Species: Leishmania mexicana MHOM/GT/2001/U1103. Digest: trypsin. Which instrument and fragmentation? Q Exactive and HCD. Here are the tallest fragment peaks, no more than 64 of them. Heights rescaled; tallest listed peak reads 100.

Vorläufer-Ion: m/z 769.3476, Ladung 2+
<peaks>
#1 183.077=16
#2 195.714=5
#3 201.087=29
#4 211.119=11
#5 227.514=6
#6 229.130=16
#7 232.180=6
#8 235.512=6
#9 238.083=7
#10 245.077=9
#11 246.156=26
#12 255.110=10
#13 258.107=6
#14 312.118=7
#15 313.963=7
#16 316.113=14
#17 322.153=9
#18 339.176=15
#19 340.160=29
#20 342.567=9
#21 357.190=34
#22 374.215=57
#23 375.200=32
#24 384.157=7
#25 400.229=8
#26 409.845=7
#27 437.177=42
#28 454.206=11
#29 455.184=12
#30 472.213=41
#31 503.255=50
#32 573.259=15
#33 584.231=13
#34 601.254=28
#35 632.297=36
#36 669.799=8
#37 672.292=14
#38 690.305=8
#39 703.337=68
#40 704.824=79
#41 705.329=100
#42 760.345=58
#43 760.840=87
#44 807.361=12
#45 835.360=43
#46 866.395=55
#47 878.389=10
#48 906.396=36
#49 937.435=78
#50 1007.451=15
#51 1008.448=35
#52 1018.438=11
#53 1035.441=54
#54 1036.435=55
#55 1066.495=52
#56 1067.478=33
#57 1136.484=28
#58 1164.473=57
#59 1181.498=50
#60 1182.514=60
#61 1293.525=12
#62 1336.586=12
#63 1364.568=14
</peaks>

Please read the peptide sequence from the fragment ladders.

Given a precursor m/z of 769.3476 and a charge of 2+, the neutral mass equals 1536.681 Da.

y series, read from the C-terminus, starting from water plus a proton (19.018):
y2 246.156: +227.138 = perhaps A + R, or L/I + N, or Q + V (order unknown)
y3 374.215: +128.059 = Q
y4 503.255: +129.040 = E
y5 632.297: +129.042 = E
y6 703.337: +71.040 = A
y7 866.395: +163.058 = Y
y8 937.435: +71.040 = A
y9 1066.495: +129.060 = E
MH+ minus the last y ion: 471.19 = a stretch of undetermined residues

b ions: N-terminus first, starting mass one proton (1.007):
b2 201.087: +200.080 = perhaps A + E (order unknown)
b3 357.190: +156.103 = R
b4 472.213: +115.023 = D
b5 601.254: +129.041 = E
b6 672.292: +71.038 = A
b7 835.360: +163.068 = Y
b8 906.396: +71.036 = A
b9 1035.441: +129.045 = E
b10 1164.473: +129.032 = E
Last b -> MH+ - H2O (whole peptide): 355.20 = a stretch of undetermined residues

Combined: [200.080 Da]RDEAYAEEQ[227.138 Da]. These steps give only the mass of each gap.

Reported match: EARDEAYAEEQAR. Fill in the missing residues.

EA accounts for the 200.080 gap (calc. 200.080).
AR accounts for the 227.138 gap (calc. 227.138).
Total: 1536.680 Da calculated, 1536.681 Da from the precursor.

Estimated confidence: near certain
Assignments: y2 246.156; y3 374.215; y4 503.255; y5 632.297; y6 703.337; y7 866.395; y8 937.435; y9 1066.495; y10 1181.498; y12^2 704.824; b2 201.087; b3 357.190; b4 472.213; b5 601.254; b6 672.292; b7 835.360; b8 906.396; b9 1035.441; b10 1164.473; y2-NH3 229.130; b2-H2O 183.077; b3-H2O 339.176; b3-NH3 340.160; b4-H2O 454.206; b4-NH3 455.184; b5-NH3 584.231; a5 573.259; a7 807.361; a10 1136.484; precursor-H2O^2 760.345; precursor-NH3^2 760.840; int. DE 245.077; int. EQ 258.107; int. DEA 316.113; y12^2+i 705.329